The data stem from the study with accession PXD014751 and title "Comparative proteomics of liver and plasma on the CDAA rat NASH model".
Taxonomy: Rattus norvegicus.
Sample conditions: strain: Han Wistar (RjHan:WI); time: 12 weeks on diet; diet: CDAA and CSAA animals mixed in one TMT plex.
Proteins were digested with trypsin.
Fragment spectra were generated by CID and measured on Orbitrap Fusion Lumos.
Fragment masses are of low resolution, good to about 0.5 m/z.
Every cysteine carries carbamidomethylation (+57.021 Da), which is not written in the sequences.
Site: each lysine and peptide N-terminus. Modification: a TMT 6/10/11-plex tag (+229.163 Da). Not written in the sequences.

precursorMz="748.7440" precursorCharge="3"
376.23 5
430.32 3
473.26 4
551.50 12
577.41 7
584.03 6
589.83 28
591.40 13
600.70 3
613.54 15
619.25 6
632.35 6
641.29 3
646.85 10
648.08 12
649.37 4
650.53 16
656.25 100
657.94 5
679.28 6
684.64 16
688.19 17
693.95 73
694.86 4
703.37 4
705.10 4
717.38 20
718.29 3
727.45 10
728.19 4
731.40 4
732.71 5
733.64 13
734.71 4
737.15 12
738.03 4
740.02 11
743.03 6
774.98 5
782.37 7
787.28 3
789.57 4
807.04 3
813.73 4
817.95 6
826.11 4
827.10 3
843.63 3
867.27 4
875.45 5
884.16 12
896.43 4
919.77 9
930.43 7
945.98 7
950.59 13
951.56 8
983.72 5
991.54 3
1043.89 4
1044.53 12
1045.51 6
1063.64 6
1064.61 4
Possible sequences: {"LCENIANHLKDAQLF": 0.99}
Modified residues: only the fixed ones; Chemical formula: C94[13C]8H164N24[15N]2O28S; Calculated mass: 2243.2138 Da; Mass error: -1.6 ppm; Backbone bonds with an ion: 9 of 14; Specificity: one end was not made by the enzyme
Peak labels:
656.25 b13³⁺
589.83 b11³⁺
613.54 b12³⁺
591.40 b8²⁺
950.59 y6
1044.53 b7
648.08 b9²⁺
884.16 b11²⁺
551.50 b10³⁺
919.77 b12²⁺
930.43 b6
1045.51 b7 iso1
1063.64 y7
632.35 b3
657.94 y9²⁺
983.72 b13²⁺
1064.61 y7 iso1
807.04 y12²⁺